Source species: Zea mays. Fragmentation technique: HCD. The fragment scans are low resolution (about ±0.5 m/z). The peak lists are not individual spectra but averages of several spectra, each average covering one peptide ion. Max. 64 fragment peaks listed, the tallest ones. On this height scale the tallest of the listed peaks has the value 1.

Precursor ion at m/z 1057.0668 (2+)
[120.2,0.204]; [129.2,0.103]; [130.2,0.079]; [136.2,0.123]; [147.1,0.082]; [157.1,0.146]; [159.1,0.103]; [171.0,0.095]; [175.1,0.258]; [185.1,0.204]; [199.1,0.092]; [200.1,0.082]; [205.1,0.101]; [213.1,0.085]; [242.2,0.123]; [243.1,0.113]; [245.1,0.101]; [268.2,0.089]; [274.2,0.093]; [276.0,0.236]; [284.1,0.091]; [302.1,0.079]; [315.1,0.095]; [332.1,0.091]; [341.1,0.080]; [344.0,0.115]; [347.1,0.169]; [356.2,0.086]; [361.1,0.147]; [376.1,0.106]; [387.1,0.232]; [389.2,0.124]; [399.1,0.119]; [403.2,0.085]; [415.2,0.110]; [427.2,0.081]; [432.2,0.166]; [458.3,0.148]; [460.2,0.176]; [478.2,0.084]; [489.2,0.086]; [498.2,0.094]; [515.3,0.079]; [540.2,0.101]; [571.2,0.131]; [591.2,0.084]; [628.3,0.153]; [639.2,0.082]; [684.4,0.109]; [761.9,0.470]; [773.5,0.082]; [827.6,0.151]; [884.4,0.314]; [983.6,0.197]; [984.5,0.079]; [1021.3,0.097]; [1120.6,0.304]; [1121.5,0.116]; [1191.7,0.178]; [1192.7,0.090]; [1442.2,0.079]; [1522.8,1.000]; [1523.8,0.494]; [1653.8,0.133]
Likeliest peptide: ALGFAMPSFAHVSLILAPDR
Assignment confidence: confident
Mods: none; Elemental formula: C98H153N25O25S; Calculated monoisotopic mass: 2112.1190 Da; Backbone bonds with an ion: 14 of 19
Ions assigned:
[120.2,0.204] (immonium F); [129.2,0.103] (unassigned); [130.2,0.079] (unassigned); [136.2,0.123] (unassigned); [147.1,0.082] (unassigned); [157.1,0.146] (a2 or y1-H2O); [159.1,0.103] (unassigned); [171.0,0.095] (unassigned); [175.1,0.258] (y1); [185.1,0.204] (b2); [199.1,0.092] (unassigned); [200.1,0.082] (unassigned); [205.1,0.101] (unassigned); [213.1,0.085] (unassigned); [242.2,0.123] (b3); [243.1,0.113] (unassigned); [245.1,0.101] (unassigned); [268.2,0.089] (unassigned); [274.2,0.093] (unassigned); [276.0,0.236] (unassigned); [284.1,0.091] (unassigned); [302.1,0.079] (unassigned); [315.1,0.095] (unassigned); [332.1,0.091] (unassigned); [341.1,0.080] (unassigned); [344.0,0.115] (unassigned); [347.1,0.169] (unassigned); [356.2,0.086] (unassigned); [361.1,0.147] (a4); [376.1,0.106] (unassigned); [387.1,0.232] (y3); [389.2,0.124] (b4); [399.1,0.119] (unassigned); [403.2,0.085] (unassigned); [415.2,0.110] (unassigned); [427.2,0.081] (unassigned); [432.2,0.166] (a5); [458.3,0.148] (y4); [460.2,0.176] (b5); [478.2,0.084] (unassigned); [489.2,0.086] (unassigned); [498.2,0.094] (unassigned); [515.3,0.079] (unassigned); [540.2,0.101] (unassigned); [571.2,0.131] (y5); [591.2,0.084] (b6); [628.3,0.153] (unassigned); [639.2,0.082] (unassigned); [684.4,0.109] (y6); [761.9,0.470] (y14²⁺); [773.5,0.082] (unassigned); [827.6,0.151] (y15²⁺); [884.4,0.314] (y8); [983.6,0.197] (y9); [984.5,0.079] (y9 M+1); [1021.3,0.097] (unassigned); [1120.6,0.304] (y10); [1121.5,0.116] (y10 M+1); [1191.7,0.178] (y11); [1192.7,0.090] (y11 M+1); [1442.2,0.079] (unassigned); [1522.8,1.000] (y14); [1523.8,0.494] (y14 M+1); [1653.8,0.133] (y15)